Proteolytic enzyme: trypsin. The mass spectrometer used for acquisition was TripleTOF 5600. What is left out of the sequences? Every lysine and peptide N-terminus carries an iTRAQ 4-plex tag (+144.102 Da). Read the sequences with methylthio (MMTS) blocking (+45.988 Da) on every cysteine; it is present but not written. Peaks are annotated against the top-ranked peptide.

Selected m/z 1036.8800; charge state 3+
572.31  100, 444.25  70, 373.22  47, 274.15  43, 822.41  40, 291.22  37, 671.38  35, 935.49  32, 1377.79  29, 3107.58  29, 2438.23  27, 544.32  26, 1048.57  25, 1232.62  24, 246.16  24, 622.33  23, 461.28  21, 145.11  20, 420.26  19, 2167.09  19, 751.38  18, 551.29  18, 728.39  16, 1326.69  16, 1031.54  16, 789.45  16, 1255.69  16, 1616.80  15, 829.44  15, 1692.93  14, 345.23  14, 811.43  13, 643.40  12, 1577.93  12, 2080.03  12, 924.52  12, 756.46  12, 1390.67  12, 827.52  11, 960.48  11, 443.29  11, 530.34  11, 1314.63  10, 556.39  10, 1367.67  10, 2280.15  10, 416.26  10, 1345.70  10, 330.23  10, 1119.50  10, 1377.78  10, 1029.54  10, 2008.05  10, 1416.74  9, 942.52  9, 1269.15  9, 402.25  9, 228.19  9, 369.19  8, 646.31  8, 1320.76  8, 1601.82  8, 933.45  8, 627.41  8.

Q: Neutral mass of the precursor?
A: Applying (m/z − 1.00728) × 3 yields 3107.618 Da.

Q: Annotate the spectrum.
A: y1 291.22 | y2 420.26 | y3 551.29 | y4 622.33 | y5 751.38 | y6 822.41 | y7 935.49 | y8 1048.57 | y9 1320.76 | y10 1377.79 | y12 1577.93 | y12 2+ 789.45 | y13 1692.93 | y17 2080.03 | y18 2167.09 | y19 2280.15 | y21 2438.23 | y22 2+ 1269.15 | b1 274.15 | b2 373.22 | b3 444.25 | b4 572.31 | b5 671.38 | b6 728.39 | b7 829.44 | b8 942.52 | b9 1029.54 | y2-H2O 402.25 | y8-NH3 1031.54 | b7-H2O 811.43 | b8-H2O 924.52 | a1 246.16 | a2 345.23 | a3 416.26 | a4 544.32 | int(SIGK) 530.34 | int(IGKI) 556.39

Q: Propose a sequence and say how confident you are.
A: EVAQVGTISANSDDSIGKIIAEAMEK, 99%

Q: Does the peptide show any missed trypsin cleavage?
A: Total missed: 1 (after K18).

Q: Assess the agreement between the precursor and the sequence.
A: By calculation the m/z is 1036.8868, which means an error of -6.6 ppm.

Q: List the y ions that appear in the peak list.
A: y1, y2, y3, y4, y5, y6, y7, y8, y9, y10, y12, y13, y17, y18, y19, y21 and y22.